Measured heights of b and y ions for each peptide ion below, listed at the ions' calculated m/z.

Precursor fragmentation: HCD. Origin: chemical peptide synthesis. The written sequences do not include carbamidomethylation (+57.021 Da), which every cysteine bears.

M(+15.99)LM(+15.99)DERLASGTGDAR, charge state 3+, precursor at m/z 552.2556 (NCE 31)
1. 175.12 (500) = y1
2. 246.16 (10000) = y2
3. 260.13 (300) = y5^2
4. 261.13 (1300) = b2
5. 361.18 (200) = y3
6. 404.67 (900) = b6^2
7. 408.16 (600) = b3
8. 418.20 (1000) = y4
9. 461.21 (800) = b7^2
10. 496.73 (500) = b8^2
11. 502.27 (800) = y10^2
12. 519.25 (1000) = y5
13. 523.19 (300) = b4
14. 540.25 (300) = b9^2
15. 566.79 (5400) = y11^2
16. 576.27 (1801) = y6
17. 619.28 (200) = b11^2
18. 624.30 (4399) = y12^2
19. 663.31 (3401) = y7
20. 697.82 (8198) = y13^2
21. 705.31 (200) = b13^2
22. 734.34 (900) = y8
23. 754.36 (1801) = y14^2
24. 808.33 (200) = b6
25. 847.43 (300) = y9
26. 921.42 (100) = b7
27. 992.45 (200) = b8

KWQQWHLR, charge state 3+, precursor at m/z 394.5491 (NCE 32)
1. 158.09 (817) = b2^2
2. 175.12 (8366) = y1
3. 213.13 (2449) = y3^2
4. 288.20 (9183) = y2
5. 306.17 (612) = y4^2
6. 315.18 (408) = b2
7. 370.20 (204) = y5^2
8. 425.26 (10000) = y3
9. 434.23 (408) = y6^2
10. 443.24 (817) = b3
11. 504.26 (408) = b7^2
12. 527.27 (817) = y7^2
13. 571.30 (204) = b4
14. 611.34 (5919) = y4
15. 739.40 (5511) = y5
16. 867.46 (2653) = y6

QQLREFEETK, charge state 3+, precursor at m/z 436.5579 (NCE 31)
1. 147.11 (6201) = y1
2. 248.16 (10000) = y2
3. 257.12 (300) = b2
4. 327.16 (100) = y5^2
5. 370.21 (100) = b3
6. 377.20 (1400) = y3
7. 469.73 (4900) = y7^2
8. 506.25 (2800) = y4
9. 526.27 (5498) = y8^2
10. 530.76 (200) = b8^2
11. 581.28 (1600) = b9^2
12. 590.30 (1100) = y9^2
13. 653.31 (1100) = y5
14. 782.36 (600) = y6
15. 931.46 (100) = b7

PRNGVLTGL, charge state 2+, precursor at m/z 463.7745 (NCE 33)
1. 132.10 (5298) = y1
2. 189.12 (7900) = y2
3. 213.12 (200) = b4^2
4. 254.16 (1100) = b2
5. 262.65 (1100) = b5^2
6. 290.17 (2700) = y3
7. 319.19 (500) = b6^2
8. 368.20 (300) = b3
9. 369.72 (700) = b7^2
10. 398.23 (900) = b8^2
11. 403.26 (200) = y4
12. 425.23 (1500) = b4
13. 524.29 (10000) = b5
14. 559.34 (800) = y6
15. 637.38 (9902) = b6
16. 738.43 (2700) = b7
17. 795.45 (3601) = b8
18. 829.49 (200) = y8

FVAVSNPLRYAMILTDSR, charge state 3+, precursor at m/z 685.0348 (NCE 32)
1. 175.12 (600) = y1
2. 247.14 (2000) = b2
3. 262.15 (2700) = y2
4. 318.18 (1100) = b3
5. 417.25 (100) = b4
6. 478.23 (400) = y4
7. 492.78 (100) = b9^2
8. 574.32 (200) = b10^2
9. 591.31 (800) = y5
10. 675.36 (100) = b12^2
11. 704.39 (700) = y6
12. 718.39 (900) = y12^2
13. 775.41 (700) = y13^2
14. 818.93 (2900) = y14^2
15. 828.46 (100) = b8
16. 835.43 (600) = y7
17. 868.46 (1801) = y15^2
18. 903.98 (10000) = y16^2
19. 953.51 (700) = y17^2
20. 1069.53 (100) = y9
21. 1218.66 (200) = b11
22. 1349.70 (200) = b12

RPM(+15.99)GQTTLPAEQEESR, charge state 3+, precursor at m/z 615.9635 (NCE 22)
1. 262.15 (200) = y2
2. 389.17 (100) = y6^2
3. 391.19 (200) = y3
4. 394.69 (1000) = b7^2
5. 451.23 (1899) = b8^2
6. 473.22 (10000) = y8^2
7. 499.76 (300) = b9^2
8. 520.24 (300) = y4
9. 529.76 (1000) = y9^2
10. 535.28 (200) = b10^2
11. 599.80 (200) = b11^2
12. 648.29 (500) = y5
13. 663.83 (100) = b12^2
14. 687.32 (100) = b6
15. 777.34 (600) = y6
16. 788.37 (2000) = b7
17. 848.37 (600) = y7
18. 901.46 (4600) = b8
19. 945.43 (7202) = y8
20. 1058.51 (200) = y9

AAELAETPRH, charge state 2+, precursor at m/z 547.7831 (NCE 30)
1. 143.08 (4299) = b2
2. 156.08 (800) = y1
3. 272.12 (6499) = b3
4. 355.68 (500) = y6^2
5. 385.21 (1899) = b4
6. 409.23 (3201) = y3
7. 412.22 (900) = y7^2
8. 456.25 (1000) = b5
9. 476.75 (600) = y8^2
10. 510.28 (3000) = y4
11. 585.29 (4800) = b6
12. 639.32 (7300) = y5
13. 710.36 (10000) = y6
14. 823.44 (4900) = y7
15. 939.49 (400) = b9
16. 952.48 (1801) = y8

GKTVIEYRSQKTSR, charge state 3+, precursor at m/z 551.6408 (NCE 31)
1. 175.12 (100) = y1
2. 186.12 (2600) = b2
3. 287.17 (500) = b3
4. 386.24 (300) = b4
5. 513.28 (1500) = y8^2
6. 577.80 (1200) = y9^2
7. 634.34 (3899) = y10^2
8. 683.88 (3501) = y11^2
9. 734.40 (10000) = y12^2

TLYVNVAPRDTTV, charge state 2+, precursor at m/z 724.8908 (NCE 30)
1. 118.09 (300) = y1
2. 215.14 (9102) = b2
3. 219.13 (500) = y2
4. 378.20 (5801) = b3
5. 477.27 (900) = b4
6. 591.31 (1000) = b5
7. 617.82 (200) = y11^2
8. 688.36 (7202) = y6
9. 690.38 (700) = b6
10. 759.40 (9800) = y7
11. 858.47 (3799) = b8
12. 972.51 (10000) = y9
13. 1071.58 (5098) = y10
14. 1234.64 (3201) = y11

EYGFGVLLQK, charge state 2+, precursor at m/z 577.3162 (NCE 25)
1. 147.11 (1700) = y1
2. 275.17 (1600) = y2
3. 293.11 (1400) = b2
4. 350.13 (800) = b3
5. 388.26 (1600) = y3
6. 402.75 (800) = y7^2
7. 431.26 (400) = y8^2
8. 501.34 (5000) = y4
9. 512.79 (300) = y9^2
10. 600.41 (1400) = y5
11. 657.43 (10000) = y6
12. 804.50 (1400) = y7
13. 861.52 (5898) = y8

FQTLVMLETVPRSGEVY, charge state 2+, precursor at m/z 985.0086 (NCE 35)
1. 182.08 (500) = y1
2. 276.13 (7500) = b2
3. 281.15 (200) = y2
4. 377.18 (4900) = b3
5. 490.27 (1300) = b4
6. 589.33 (700) = b5
7. 710.35 (500) = y6
8. 720.37 (400) = b6
9. 807.40 (9800) = y7
10. 906.47 (2800) = y8
11. 1007.52 (5898) = y9
12. 1136.56 (6802) = y10
13. 1249.64 (6899) = y11
14. 1380.68 (10000) = y12
15. 1479.75 (4500) = y13
16. 1592.84 (1300) = y14
17. 1693.88 (1899) = y15